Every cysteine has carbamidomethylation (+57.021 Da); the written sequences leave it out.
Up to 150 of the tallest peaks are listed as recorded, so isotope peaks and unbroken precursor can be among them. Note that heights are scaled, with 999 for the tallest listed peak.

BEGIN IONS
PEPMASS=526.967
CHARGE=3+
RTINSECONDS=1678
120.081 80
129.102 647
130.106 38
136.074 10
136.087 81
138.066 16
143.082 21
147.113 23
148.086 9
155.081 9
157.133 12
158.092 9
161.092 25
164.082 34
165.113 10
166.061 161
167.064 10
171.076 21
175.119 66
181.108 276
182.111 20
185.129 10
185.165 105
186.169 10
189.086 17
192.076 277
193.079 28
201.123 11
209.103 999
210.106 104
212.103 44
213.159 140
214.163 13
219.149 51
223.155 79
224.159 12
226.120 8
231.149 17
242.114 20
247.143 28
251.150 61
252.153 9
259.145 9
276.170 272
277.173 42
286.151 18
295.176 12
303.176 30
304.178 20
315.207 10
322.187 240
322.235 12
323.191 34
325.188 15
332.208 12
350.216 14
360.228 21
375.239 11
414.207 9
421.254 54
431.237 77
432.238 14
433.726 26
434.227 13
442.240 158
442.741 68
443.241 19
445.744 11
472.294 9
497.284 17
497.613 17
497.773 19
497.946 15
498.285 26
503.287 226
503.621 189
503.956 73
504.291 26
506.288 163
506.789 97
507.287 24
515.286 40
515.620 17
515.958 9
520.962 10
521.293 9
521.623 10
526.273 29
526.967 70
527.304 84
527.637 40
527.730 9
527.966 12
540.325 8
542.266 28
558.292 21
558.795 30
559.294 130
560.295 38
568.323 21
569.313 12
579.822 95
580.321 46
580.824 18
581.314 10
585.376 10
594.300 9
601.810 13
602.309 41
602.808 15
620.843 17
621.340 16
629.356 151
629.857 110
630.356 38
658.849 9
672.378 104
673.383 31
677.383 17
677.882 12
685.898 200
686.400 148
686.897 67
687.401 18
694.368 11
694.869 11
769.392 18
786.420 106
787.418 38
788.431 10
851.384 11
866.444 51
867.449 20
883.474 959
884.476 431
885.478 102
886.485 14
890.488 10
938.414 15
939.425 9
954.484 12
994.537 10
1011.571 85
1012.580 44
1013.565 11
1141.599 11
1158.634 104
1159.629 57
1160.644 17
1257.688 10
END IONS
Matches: {"AHIVFKPNLQQQR": 0.99}
Explained intensity: 79%; Bond coverage: 12 of 12; Source protein: Inter-alpha-trypsin inhibitor heavy chain 2 (itih2, A0A8C4NZU9); Taxon: Dicentrarchus labrax; Stretches of unproven order: none
Matched peaks: 120.081 imm. F, 158.092 y(1)-NH3, 175.119 y(1), 181.108 a(2), 182.111 a(2) isotope, 185.165 IV-CO internal, 186.169 IV-CO internal isotope, 209.103 b(2), 210.106 b(2) isotope, 212.103 PN internal, 213.159 IV internal, 214.163 IV internal isotope, 219.149 VF-CO internal, 223.155 HI-CO internal, 224.159 HI-CO internal isotope, 247.143 VF internal, 251.150 HI internal, 252.153 HI internal isotope, 276.170 FK internal, 277.173 FK internal isotope, 286.151 y(2)-NH3, 303.176 y(2), 322.187 b(3), 323.191 b(3) isotope, 325.188 PNL internal, 350.216 HIV internal, 360.228 IVF internal, 375.239 VFK internal, 414.207 y(3)-NH3, 421.254 b(4), 431.237 y(3), 432.238 y(3) isotope, 433.726 y(7)-NH3^2+, 434.227 y(7)-NH3^2+ isotope, 442.240 y(7)^2+, 442.741 y(7)^2+ isotope, 443.241 y(7)^2+ 2nd isotope, 445.744 b(8)-NH3^2+, 472.294 VFKP internal, 497.284 HIVF internal, 497.773 y(8)-NH3^2+, 503.287 y(12)^3+, 503.621 y(12)^3+ isotope, 503.956 y(12)^3+ 2nd isotope, 504.291 y(12)^3+ 3rd isotope, 506.288 y(8)^2+, 506.789 y(8)^2+ isotope, 507.287 y(8)^2+ 2nd isotope, 520.962 prec-H2O^3+, 521.293 prec-H2O^3+ isotope, 521.623 prec-H2O^3+ 2nd isotope, 526.967 prec^3+, 527.304 prec^3+ isotope, 527.637 prec^3+ 2nd isotope, 540.325 a(5), 542.266 y(4)-NH3, 559.294 y(4), 560.295 y(4) isotope, 568.323 b(5), 579.822 y(9)^2+, 580.321 y(9)^2+ isotope, 580.824 y(9)^2+ 2nd isotope, 620.843 y(10)-NH3^2+, 621.340 y(10)-NH3^2+ isotope, 629.356 y(10)^2+, 629.857 y(10)^2+ isotope, 630.356 y(10)^2+ 2nd isotope, 672.378 y(5), 673.383 y(5) isotope, 677.383 y(11)-NH3^2+, 677.882 y(11)-NH3^2+ isotope, 685.898 y(11)^2+, 686.400 y(11)^2+ isotope, 686.897 y(11)^2+ 2nd isotope, 687.401 y(11)^2+ 3rd isotope, 769.392 y(6)-NH3, 786.420 y(6), 787.418 y(6) isotope, 866.444 y(7)-NH3, 867.449 y(7)-NH3 isotope, 883.474 y(7), 884.476 y(7) isotope, 885.478 y(7) 2nd isotope, 886.485 y(7) 3rd isotope, 890.488 b(8)-NH3, 994.537 y(8)-NH3, 1011.571 y(8), 1012.580 y(8) isotope, 1141.599 y(9)-NH3, 1158.634 y(9), 1159.629 y(9) isotope

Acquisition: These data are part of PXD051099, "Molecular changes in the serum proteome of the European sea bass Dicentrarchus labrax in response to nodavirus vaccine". Material from Dicentrarchus labrax was analysed. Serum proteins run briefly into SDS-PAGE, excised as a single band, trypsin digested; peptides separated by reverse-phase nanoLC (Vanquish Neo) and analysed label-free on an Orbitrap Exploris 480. Recorded for this sample: material: blood serum. Digestion protease: trypsin. The data come from Orbitrap Exploris 480.